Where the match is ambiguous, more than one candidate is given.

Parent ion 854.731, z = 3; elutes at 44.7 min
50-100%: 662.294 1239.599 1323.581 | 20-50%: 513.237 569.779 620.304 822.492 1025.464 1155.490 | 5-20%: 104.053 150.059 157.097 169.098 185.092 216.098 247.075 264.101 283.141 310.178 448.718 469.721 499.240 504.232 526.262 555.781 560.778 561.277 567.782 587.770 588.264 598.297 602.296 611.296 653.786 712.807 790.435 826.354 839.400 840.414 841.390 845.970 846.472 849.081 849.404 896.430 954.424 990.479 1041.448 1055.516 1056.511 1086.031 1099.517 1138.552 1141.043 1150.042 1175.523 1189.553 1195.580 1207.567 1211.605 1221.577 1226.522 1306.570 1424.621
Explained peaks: 150.059 = y1 +M, 264.101 = y2 +N, 826.354 = y7, 954.424 = y8 +Q, 1041.448 = y9 +S, 1155.490 = y10 +N, 1226.522 = y11 +A, 1323.581 = y12 +P, 662.294 = y12 2+, 1424.621 = y13 +T, 1189.553 = y22 2+, 185.092 = b2 +SP, 839.400 = b8, 896.430 = b9 +G, 448.718 = b9 2+, 1025.464 = b10 +E, 513.237 = b10 2+, 1138.552 = b11 +L, 569.779 = b11 2+, 1239.599 = b12 +T, 620.304 = b12 2+, 990.479 = b19 2+, 1099.517 = b21 2+ +MS, 1150.042 = b22 2+ +T, 247.075 = y2-NH3, 653.786 = y12-NH3 2+, 504.232 = b10-H2O 2+, 560.778 = b11-H2O 2+, 1221.577 = b12-H2O, 611.296 = b12-H2O 2+, 1141.043 = b22-H2O 2+, 157.097 = a2, 1211.605 = a12, 169.098 = int(PA), 216.098 = int(SQ), 283.141 = int(PAN), 104.053 = imm M, 561.277 = b11-H2O 2+ isotope
Top candidate: SPPREGSQGELTPANSQSRMSTNM
Certainty: secure
Modified residues: none
Molecular formula: C101H168N34O40S2
Backbone bonds with an ion: 15 of 23
Source protein: COP9 signalosome complex subunit 1 (Gps1, Q99LD4)
Location: 448-471

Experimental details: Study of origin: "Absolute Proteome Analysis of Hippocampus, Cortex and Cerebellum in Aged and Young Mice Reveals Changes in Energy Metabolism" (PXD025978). In terms of species, the sample is from Mus musculus. Sample conditions: strain: C57BL/10J; extract: SDS lysate, MED FASP LysC and trypsin digest. Proteins were digested with trypsin. The instrument in this experiment was Q Exactive HF; ions were fragmented by HCD.